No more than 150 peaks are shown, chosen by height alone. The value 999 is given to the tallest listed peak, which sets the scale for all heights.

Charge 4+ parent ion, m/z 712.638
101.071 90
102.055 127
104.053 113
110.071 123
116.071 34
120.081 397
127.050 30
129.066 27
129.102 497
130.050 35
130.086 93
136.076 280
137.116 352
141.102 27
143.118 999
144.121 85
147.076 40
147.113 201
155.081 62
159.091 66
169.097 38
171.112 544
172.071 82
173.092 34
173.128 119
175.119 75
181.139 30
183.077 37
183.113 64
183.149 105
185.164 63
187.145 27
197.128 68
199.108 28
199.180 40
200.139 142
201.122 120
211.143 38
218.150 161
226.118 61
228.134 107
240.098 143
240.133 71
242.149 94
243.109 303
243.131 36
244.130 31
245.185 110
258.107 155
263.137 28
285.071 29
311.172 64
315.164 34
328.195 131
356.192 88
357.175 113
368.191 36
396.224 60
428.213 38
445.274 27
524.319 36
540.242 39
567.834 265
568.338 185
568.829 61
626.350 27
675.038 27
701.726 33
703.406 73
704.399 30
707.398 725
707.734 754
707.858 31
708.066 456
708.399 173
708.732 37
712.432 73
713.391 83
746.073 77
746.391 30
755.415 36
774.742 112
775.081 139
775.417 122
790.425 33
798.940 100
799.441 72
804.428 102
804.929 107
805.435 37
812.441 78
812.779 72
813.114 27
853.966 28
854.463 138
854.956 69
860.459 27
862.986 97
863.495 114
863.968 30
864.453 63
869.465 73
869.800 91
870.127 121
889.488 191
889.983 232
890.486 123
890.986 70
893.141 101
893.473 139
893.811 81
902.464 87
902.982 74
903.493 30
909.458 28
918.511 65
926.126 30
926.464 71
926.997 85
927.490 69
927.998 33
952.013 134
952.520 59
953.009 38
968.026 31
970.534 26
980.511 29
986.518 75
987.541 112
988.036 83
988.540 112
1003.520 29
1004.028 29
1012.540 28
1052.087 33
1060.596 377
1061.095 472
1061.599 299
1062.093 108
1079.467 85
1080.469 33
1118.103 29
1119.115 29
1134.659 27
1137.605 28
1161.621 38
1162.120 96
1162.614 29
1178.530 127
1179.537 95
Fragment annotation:
ion	m/z
a2	143.12
y20 3+ isotope	707.73
y20 3+	707.40
b2	171.11
y1-H2O	129.10
y20 2+ isotope	1061.10
y20 3+ 2nd isotope	708.07
imm(F)	120.08
y20 2+	1060.60
int(AGN)	243.11
y20 2+ 2nd isotope	1061.60
imm(Y)	136.08
y11 2+	567.83
y1	147.11
y11 2+ isotope	568.34
y20 3+ 3rd isotope	708.40
y2	218.15
y2-H2O	200.14
y26 3+ isotope	893.47
y16-NH3 2+	854.46
y25 3+ 2nd isotope	870.13
y2-NH3	201.12
y16 2+ isotope	863.50
y20 2+ 3rd isotope	1062.09
int(NI)	228.13
y26 3+	893.14
y15 2+	798.94
y16 2+	862.99
y22 2+ isotope	1162.12
b3	242.15
y1-NH3	130.09
y25 3+ isotope	869.80
imm(Q)	101.07
int(AGNI)	356.19
a2 isotope	144.12
int(GN)	172.07
y26 3+ 2nd isotope	893.81
y23 3+	812.44
y25 3+	869.47
y23 3+ isotope	812.78
y15 2+ isotope	799.44
y17-NH3 2+	918.51
int(PG)	155.08
int(PGLQ)	396.22
y22 2+	1161.62
y10 2+	524.32
y14 2+	755.42
int(NIS)	315.16
y20-NH3 2+	1052.09
y15-NH3 2+	790.43
y21 2+	1118.10
y22 2+ 2nd isotope	1162.61
int(AG)	129.07
y11	1134.66
y5	445.27
y23 3+ 2nd isotope	813.11
Candidates:
- AVAGNISDPGLQKSFLDSGYRILGAVAK	high, 90%
Modified residues: none | Calculated monoisotopic mass: 2846.5290 Da | Matched intensity: 61% | Backbone bonds with an ion: 14 of 27 | Observed mass: 2846.523 Da | Order not shown by the fragments: A1-V2, G4-N5, P9-Q12, F15-D17, G19-L23, G24-V26

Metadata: Sample species: Homo sapiens. Conditions of this sample: material: cell lysate; method: SILAC, Q Exactive; silac pair: MCF-10A vs MCF-7. Proteolysis was carried out with trypsin. MS/MS fragmentation: HCD.